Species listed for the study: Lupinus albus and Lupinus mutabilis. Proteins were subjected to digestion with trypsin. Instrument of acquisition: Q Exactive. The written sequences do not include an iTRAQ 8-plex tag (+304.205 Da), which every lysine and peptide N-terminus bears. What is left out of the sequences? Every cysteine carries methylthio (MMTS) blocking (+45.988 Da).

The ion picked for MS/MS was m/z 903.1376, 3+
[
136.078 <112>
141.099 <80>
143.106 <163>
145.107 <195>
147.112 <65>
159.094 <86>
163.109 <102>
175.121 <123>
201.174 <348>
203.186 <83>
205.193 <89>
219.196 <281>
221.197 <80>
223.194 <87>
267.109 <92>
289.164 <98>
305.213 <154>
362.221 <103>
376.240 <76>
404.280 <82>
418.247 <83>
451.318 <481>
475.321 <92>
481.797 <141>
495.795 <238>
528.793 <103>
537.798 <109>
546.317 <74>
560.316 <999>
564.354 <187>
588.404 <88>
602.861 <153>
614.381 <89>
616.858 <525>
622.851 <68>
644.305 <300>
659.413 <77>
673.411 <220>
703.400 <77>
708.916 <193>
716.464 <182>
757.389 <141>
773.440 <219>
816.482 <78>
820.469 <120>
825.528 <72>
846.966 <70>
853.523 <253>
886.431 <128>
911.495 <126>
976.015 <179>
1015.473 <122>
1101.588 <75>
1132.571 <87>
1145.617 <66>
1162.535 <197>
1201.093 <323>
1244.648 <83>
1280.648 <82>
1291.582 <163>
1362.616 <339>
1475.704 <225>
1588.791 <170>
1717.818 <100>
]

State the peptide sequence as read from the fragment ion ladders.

The precursor m/z of 903.1376 at charge 3+ translates to a neutral mass of 2706.391 Da.

y series from the C-terminal end, starting value H2O + H+ (19.018):
y1 175.121: +156.103 = R
y2 289.164: +114.043 = N
y? 644.305: +355.141 = a gap, left open
y? 757.389: +113.084 = L/I
y? 886.431: +129.042 = E
y? 1015.473: +129.042 = E
y? 1162.535: +147.062 = F
y? 1291.582: +129.047 = E
y? 1362.616: +71.034 = A
y? 1475.704: +113.088 = L/I
y? 1588.791: +113.087 = L/I
y? 1717.818: +129.027 = E
From the last y ion to the intact peptide (MH+): 989.58 = a gap, left open

Here is the b series, read from the N-terminus and starting from a proton (1.007):
b2 475.321: +474.314 = a mass that would fit A + V, or G + L/I, after taking off the terminal +304.21
b3 588.404: +113.083 = L/I
b4 716.464: +128.060 = Q
b5 853.523: +137.059 = H

Joining the ladders at b 853.523 and y 1717.818: 137.06 = H

What the steps support is [474.314 Da]LQHHELLAEFEEL[355.141 Da]NR; they leave the rest open. Mass does not tell L from I, so L stands for either.

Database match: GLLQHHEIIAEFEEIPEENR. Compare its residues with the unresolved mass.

474.314 = (+304.21)-GL (calculated 474.311)
355.141 = PEE (calculated 355.138)
The whole peptide comes to 2706.392 Da, against 2706.391 measured.

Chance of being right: 99%
What each peak is: 175.12 [y1] | 267.11 [int HE] | 289.16 [y2] | 305.21 [intact tag] | 475.32 [b2] | 495.80 [b6++] | 560.32 [b7++] | 588.40 [b3] | 616.86 [b8++] | 644.31 [y5] | 673.41 [b9++] | 708.92 [b10++] | 716.46 [b4] | 757.39 [y6] | 773.44 [b11++] | 825.53 [a5] | 846.97 [b12++] | 853.52 [b5] | 886.43 [y7] | 911.50 [b13++] | 976.02 [b14++] | 1015.47 [y8] | 1145.62 [b17++] | 1162.54 [y9] | 1291.58 [y10] | 1362.62 [y11] | 1475.70 [y12] | 1588.79 [y13] | 1717.82 [y14]